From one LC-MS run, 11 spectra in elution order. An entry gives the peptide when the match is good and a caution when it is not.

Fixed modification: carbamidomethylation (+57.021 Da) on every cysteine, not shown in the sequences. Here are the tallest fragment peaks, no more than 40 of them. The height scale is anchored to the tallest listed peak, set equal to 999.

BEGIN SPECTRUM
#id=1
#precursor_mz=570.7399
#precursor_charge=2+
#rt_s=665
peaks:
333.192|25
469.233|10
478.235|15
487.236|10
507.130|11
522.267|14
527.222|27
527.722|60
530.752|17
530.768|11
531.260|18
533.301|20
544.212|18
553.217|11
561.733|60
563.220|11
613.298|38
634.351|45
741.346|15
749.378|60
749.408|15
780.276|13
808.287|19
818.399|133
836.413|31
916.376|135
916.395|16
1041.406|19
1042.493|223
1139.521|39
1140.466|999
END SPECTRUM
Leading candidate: SHS(+79.97)DTSIASR
Estimated confidence: very likely
Bond coverage: 6 of 9 | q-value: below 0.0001
Marked peaks:
ion	m/z
y3+	333.192
y5+	533.301
y6+	634.351
y7+	749.378
y8+	916.376
y9++	527.222
b4+	507.130
b7+	808.287
y8-H3PO4+	818.399
y9-H3PO4++	478.235
precursor-H2O++	561.733
precursor+	1140.466

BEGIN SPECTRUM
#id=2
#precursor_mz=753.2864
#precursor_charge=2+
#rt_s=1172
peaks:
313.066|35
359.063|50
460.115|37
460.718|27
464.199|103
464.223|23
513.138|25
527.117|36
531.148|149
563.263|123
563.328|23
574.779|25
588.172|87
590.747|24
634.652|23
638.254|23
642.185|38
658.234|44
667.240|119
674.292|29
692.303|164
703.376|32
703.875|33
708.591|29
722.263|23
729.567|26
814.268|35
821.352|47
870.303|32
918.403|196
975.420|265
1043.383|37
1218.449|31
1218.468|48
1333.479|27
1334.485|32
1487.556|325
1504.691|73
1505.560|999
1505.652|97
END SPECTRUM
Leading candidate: ATDY(+79.97)GPEEVCER
Estimated confidence: near certain
Bond coverage: 8 of 11 | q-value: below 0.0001
Marked peaks:
ion	m/z
y3+	464.199
y4+	563.263
y5+	692.303
y6+	821.352
y7+	918.403
y8+	975.420
y9+	1218.449
y10+	1333.479
y10++	667.240
b4+	531.148
b5+	588.172
b7+	814.268
y5-H2O+	674.292
y10-H2O++	658.234
b4-H2O+	513.138
precursor+	1505.560
internal DY(+79.97)	359.063
internal TDY(+79.97)	460.115
y10+ isotope	1334.485

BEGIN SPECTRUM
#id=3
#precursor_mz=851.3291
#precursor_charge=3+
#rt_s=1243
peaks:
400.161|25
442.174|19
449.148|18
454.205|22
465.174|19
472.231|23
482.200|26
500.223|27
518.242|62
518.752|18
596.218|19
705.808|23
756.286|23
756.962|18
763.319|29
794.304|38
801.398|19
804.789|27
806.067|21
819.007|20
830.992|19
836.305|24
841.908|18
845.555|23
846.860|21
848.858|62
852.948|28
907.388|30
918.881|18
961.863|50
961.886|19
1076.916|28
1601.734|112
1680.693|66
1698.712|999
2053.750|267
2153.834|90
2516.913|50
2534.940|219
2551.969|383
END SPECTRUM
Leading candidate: GNNNVMSNY(+79.97)EAY(+79.97)KPSTGAM(+15.99)GDR
Estimated confidence: toss-up
Marked peaks:
ion	m/z
y9+	907.388
y9++	454.205
y10++	518.242
y16++	961.863
y17+	2053.750
y18++	1076.916
y20+++	794.304
b4+	400.161
b5-NH3+	482.200
precursor+	2551.969

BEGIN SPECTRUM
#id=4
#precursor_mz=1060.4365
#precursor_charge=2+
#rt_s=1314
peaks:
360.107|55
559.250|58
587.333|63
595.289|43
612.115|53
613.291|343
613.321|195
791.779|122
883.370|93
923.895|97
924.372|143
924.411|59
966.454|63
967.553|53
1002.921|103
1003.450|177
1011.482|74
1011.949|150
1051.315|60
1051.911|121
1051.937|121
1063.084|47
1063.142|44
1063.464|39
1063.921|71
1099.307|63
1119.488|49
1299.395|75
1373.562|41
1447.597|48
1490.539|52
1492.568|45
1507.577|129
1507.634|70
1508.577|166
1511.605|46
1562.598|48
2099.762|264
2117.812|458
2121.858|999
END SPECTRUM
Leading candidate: CLPTSDSS(+79.97)PEPQQPPEDR
Estimated confidence: toss-up
Not ruled out: CLPTSDS(+79.97)SPEPQQPPEDR (long shot)
Positional isomers that this scan does not fully resolve.
Marked peaks, taking the likeliest candidate:
ion	m/z
y5+	613.291
y8+	966.454
y16++	923.895
b5+	559.250
b13+	1507.577
y5-H2O+	595.289
b13-NH3+	1490.539
precursor-NH3++	1051.911
b13+ isotope	1508.577

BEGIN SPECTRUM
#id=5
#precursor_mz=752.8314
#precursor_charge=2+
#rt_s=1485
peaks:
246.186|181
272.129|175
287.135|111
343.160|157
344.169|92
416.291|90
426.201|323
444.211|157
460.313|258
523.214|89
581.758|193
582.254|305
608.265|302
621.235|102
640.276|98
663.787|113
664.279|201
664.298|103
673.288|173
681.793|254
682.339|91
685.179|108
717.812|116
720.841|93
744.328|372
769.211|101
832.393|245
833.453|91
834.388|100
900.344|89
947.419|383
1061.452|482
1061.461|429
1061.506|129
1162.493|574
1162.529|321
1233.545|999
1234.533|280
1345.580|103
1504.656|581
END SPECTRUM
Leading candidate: AAEATNDY(+79.97)ETLVK
Estimated confidence: near certain
Bond coverage: 8 of 12 | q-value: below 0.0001
Marked peaks:
ion	m/z
y2+	246.186
y4+	460.313
y6+	832.393
y7+	947.419
y8+	1061.452
y9+	1162.493
y9++	581.758
y10+	1233.545
y11++	681.793
b3+	272.129
b4+	343.160
b5+	444.211
b7+	673.288
y10-H2O++	608.265
y11-NH3+	1345.580
b5-H2O+	426.201
precursor-NH3++	744.328
precursor+	1504.656
internal ATN	287.135

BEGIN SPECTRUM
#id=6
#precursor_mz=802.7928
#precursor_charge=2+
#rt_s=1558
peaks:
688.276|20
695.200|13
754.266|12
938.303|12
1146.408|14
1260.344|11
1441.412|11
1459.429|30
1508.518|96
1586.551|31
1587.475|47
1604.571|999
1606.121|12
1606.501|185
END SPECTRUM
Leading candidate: DVDEAHY(+79.97)AY(+79.97)SFK
Estimated confidence: toss-up
Not ruled out: DVDEAHY(+79.97)AYS(+79.97)FK (long shot); DVDEAHYAY(+79.97)S(+79.97)FK (long shot)
Positional isomers that this scan does not fully resolve.
Marked peaks, taking the likeliest candidate:
ion	m/z
y6+	938.303
y8+	1146.408
precursor+	1604.571

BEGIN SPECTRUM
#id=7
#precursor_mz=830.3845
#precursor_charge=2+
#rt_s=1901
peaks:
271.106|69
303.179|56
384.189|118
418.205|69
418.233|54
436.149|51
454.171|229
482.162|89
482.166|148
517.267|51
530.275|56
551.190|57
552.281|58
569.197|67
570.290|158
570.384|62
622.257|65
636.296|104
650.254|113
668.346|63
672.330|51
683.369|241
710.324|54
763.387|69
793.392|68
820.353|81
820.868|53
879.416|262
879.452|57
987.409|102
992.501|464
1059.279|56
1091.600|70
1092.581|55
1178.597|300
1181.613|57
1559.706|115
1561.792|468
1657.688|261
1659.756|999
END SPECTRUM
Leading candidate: S(+79.97)GSGISVISSTSVDQR
Estimated confidence: toss-up
Not ruled out: SGS(+79.97)GISVISSTSVDQR (toss-up)
Positional isomers that this scan does not fully resolve.
Marked peaks, taking the likeliest candidate:
ion	m/z
y2+	303.179
y3+	418.205
y4+	517.267
y8+	879.416
y9+	992.501
y11+	1178.597
b5+	482.166
b6+	569.197
b4-H3PO4+	271.106
b5-H3PO4+	384.189
b6-H2O+	551.190
b7-H3PO4+	570.290
b7-H2O+	650.254
b8-H3PO4+	683.369
a5+	454.171
precursor+	1659.756

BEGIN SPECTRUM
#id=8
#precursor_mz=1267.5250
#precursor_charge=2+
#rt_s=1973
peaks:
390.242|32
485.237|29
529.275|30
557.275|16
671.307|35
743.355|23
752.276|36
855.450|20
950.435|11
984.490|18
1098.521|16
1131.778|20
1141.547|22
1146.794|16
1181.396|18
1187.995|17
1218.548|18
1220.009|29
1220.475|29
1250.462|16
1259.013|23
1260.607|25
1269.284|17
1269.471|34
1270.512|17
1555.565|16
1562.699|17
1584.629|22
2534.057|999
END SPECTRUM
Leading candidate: WEQINALGADNEY(+79.97)SSQEESQR
Estimated confidence: likely
Marked peaks:
ion	m/z
y8+	950.435
b4+	557.275
b5+	671.307
b7+	855.450
b10+	1098.521
b13+	1584.629
a4+	529.275
precursor-H3PO4++	1218.548
precursor-NH3++	1259.013
precursor+	2534.057

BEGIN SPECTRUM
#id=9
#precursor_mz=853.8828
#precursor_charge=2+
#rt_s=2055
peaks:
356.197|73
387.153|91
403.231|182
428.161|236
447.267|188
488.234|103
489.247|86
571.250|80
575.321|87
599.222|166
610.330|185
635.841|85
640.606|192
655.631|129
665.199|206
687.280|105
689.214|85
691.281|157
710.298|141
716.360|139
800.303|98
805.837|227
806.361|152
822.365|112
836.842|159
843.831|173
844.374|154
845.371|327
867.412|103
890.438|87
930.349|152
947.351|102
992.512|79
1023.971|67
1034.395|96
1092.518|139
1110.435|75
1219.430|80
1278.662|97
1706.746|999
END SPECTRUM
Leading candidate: ALY(+79.97)STAMESIQGEAR
Estimated confidence: very likely
Bond coverage: 4 of 14 | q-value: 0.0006
Marked peaks:
ion	m/z
b3+	428.161
b6+	687.280
b8+	947.351
b9+	1034.395
b7-H2O+	800.303
precursor-NH3++	845.371
precursor+	1706.746

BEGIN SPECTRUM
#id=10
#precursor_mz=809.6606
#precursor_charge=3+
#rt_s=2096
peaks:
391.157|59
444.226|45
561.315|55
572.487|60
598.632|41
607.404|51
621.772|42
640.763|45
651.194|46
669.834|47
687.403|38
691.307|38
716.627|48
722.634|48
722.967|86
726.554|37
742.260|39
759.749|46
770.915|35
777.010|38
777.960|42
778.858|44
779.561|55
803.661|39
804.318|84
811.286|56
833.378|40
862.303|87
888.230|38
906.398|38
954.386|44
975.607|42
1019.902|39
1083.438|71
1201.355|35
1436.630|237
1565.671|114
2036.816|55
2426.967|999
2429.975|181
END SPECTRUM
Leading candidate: DFQEY(+79.97)VEPGEDFPAS(+79.97)PQRR
Estimated confidence: toss-up
Marked peaks:
ion	m/z
y12+	1436.630
y13+	1565.671
y15++	954.386
y16+	2036.816
b3+	391.157
b6+	862.303
y12-H3PO4++	669.834
precursor-H3PO4+++	777.010
precursor-H2O+++	803.661
precursor+	2426.967

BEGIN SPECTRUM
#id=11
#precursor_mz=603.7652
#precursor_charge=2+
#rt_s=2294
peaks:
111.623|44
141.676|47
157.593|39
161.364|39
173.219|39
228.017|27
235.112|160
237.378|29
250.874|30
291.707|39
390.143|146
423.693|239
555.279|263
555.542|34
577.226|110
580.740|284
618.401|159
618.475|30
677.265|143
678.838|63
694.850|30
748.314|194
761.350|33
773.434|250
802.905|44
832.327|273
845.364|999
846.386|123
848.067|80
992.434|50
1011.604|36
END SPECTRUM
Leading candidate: VDFPATWY(+79.97)K
Estimated confidence: near certain
Bond coverage: 5 of 8 | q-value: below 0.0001
Marked peaks:
ion	m/z
y2+	390.143
y4+	677.265
y5+	748.314
y6+	845.364
y7+	992.434

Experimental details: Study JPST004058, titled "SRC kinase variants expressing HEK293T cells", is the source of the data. Sampled organism(s): Homo sapiens. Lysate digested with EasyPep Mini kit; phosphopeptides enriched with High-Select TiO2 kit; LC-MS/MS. Sample conditions: strain: HEK293T; material: cell lysate; extract: TiO2 phosphopeptide enrichment. Proteolytic enzyme: trypsin.